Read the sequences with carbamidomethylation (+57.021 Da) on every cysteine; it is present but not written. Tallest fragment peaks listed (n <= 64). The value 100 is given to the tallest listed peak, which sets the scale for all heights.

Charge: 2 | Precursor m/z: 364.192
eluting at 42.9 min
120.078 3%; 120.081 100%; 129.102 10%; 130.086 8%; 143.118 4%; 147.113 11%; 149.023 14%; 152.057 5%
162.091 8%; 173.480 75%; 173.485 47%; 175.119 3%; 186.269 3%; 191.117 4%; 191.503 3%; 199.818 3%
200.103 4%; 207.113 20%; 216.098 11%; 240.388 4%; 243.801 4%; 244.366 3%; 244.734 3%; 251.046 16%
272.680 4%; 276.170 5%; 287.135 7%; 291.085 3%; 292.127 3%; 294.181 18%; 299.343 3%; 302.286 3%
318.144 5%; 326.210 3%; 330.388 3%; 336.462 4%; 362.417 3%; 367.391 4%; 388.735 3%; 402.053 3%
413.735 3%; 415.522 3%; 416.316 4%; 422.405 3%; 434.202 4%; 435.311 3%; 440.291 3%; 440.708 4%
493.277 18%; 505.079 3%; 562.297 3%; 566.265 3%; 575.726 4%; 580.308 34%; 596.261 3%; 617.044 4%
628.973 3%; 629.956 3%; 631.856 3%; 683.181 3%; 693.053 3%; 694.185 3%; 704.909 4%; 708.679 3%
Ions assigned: 147.113: y1 +K; 294.181: y2 +F; 493.277: y5 +GAA; 580.308: y6 +S; 292.127: b3 +FSG; 434.202: b5 +AA; 129.102: y1-H2O; 130.086: y1-NH3; 276.170: y2-H2O; 562.297: y6-H2O; 207.113: a2; 200.103: internal GAA; 216.098: internal SGA; 287.135: internal SGAA; 120.081: immonium F
Best candidate: FSGAAFK
Posterior probability: 98%
Modifications: none
Formula: C35H50N8O9
Calculated monoisotopic mass: 726.3701 Da
Share of listed intensity explained: 45%
Source protein: MI domain-containing protein (CHLRE_12g529950v5, A0A2K3D4R1)
Residues: 584-590
Protein's organism: Chlamydomonas reinhardtii

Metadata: The sample derives from Chlamydomonas reinhardtii. Experimental condition: material: soluble secretome of mating gametes; extract: SDS-PAGE gel slice, tryptic digest. Proteins were digested with trypsin. MS2 spectra: HCD, acquired on Orbitrap Fusion.